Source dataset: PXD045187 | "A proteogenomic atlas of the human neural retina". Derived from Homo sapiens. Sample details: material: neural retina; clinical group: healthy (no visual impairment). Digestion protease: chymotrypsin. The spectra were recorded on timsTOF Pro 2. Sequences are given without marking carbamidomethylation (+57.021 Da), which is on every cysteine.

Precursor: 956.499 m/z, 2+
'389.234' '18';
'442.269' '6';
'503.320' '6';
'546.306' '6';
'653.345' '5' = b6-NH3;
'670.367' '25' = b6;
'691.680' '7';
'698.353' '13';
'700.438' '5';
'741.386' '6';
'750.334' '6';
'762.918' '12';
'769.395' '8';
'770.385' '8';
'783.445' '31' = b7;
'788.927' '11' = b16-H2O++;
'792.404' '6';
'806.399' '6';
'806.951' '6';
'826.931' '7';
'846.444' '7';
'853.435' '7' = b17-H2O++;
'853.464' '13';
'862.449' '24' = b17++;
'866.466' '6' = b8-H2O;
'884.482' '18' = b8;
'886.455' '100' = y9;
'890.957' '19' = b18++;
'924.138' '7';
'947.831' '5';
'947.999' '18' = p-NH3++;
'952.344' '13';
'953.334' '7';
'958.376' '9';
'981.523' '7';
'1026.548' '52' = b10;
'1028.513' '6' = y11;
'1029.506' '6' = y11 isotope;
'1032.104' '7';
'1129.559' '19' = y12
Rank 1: ANKQDLLTAAPASEIAEGL
P(correct): 0.90
PTMs: none
Elemental formula: C82H138N22O30
Explained intensity: 63%
Organism: Homo sapiens
Stretches of unproven order: A1-L6, P11-E17